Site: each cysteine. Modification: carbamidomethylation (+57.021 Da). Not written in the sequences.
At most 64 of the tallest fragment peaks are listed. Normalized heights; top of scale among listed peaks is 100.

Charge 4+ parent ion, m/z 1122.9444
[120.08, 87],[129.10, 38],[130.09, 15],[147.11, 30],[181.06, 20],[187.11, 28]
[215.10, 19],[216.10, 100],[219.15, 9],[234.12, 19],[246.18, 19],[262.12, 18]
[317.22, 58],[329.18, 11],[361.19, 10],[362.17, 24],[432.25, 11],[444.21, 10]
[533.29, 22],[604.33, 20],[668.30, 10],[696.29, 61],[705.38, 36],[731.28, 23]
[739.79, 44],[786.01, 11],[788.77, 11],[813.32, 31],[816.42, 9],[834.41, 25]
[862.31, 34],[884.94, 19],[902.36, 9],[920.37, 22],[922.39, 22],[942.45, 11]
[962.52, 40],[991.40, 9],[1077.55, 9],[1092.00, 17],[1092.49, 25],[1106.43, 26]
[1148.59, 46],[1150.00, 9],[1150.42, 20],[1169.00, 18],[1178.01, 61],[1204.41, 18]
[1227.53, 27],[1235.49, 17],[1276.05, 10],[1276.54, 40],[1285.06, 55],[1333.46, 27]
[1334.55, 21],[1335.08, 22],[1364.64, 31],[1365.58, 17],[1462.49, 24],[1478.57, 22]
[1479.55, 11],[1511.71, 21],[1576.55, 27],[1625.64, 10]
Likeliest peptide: SQLDDHPES[+79.9663]DEENFVDVGDDS[+79.9663]DDEKFTDADKETATDAVK
Probability correct: 99%
Monoisotopic mass: 4487.7487 Da
Explained intensity: 86%
Bond coverage: 26 of 38
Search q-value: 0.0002
Source protein: CCAAT/enhancer-binding protein zeta (Cebpz, A0A0R4J046)
Protein positions: 621-659
Organism: Mus musculus
Residues whose order the peaks leave open: S1-Q2, D5-H6, P7-E8, S9-D10, V15-D16, V17-D22, E24-K25, T27-D28
Peak labels: 216.10 -> b2 | 120.08 -> imm F | 1178.01 -> y22-H3PO4(2+) | 696.29 -> b6 | 317.22 -> y3 | 1285.06 -> y24-H3PO4(2+) | 1148.59 -> y11 | 739.79 -> b13-H3PO4(2+) | 962.52 -> y9 | 1276.54 -> y23(2+) | 129.10 -> y1-H2O | 705.38 -> y7 | 862.31 -> b14(2+) | 1364.64 -> y13 | 813.32 -> b14-H3PO4(2+) | 147.11 -> y1 | 187.11 -> internal VD-CO | 1576.55 -> b13 | 1333.46 -> b11 | 1227.53 -> y23-H3PO4(2+) | 1106.43 -> b10-H3PO4 | 834.41 -> y8 | 362.17 -> internal FVD | 1462.49 -> b12 | 533.29 -> y5 | 922.39 -> b8 | 920.37 -> b16-H3PO4(2+) | 1478.57 -> b13-H3PO4 | 1511.71 -> y14 | 604.33 -> y6 | 215.10 -> internal VD | 234.12 -> internal NF-CO | 884.94 -> y16(2+) | 246.18 -> y2 | 262.12 -> internal NF | 1204.41 -> b10 | 1235.49 -> b11-H3PO4 | 1092.00 -> y20-H3PO4(2+) | 130.09 -> y1-NH3 | 942.45 -> y17(2+) | 329.18 -> b3 | 788.77 -> b13(2+) | 432.25 -> y4 | 668.30 -> a6 | 1625.64 -> b14-H3PO4 | 361.19 -> internal NFV | 444.21 -> b4 | 991.40 -> b9-H3PO4 | 1077.55 -> y10 | 816.42 -> y8-H2O

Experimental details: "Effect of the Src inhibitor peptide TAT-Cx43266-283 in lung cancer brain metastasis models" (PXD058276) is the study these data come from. Sample source (organism): Mus musculus. Conditions of this sample: extract: phosphopeptides (titanium dioxide enrichment). Protease used: trypsin. Acquisition was done on Q Exactive.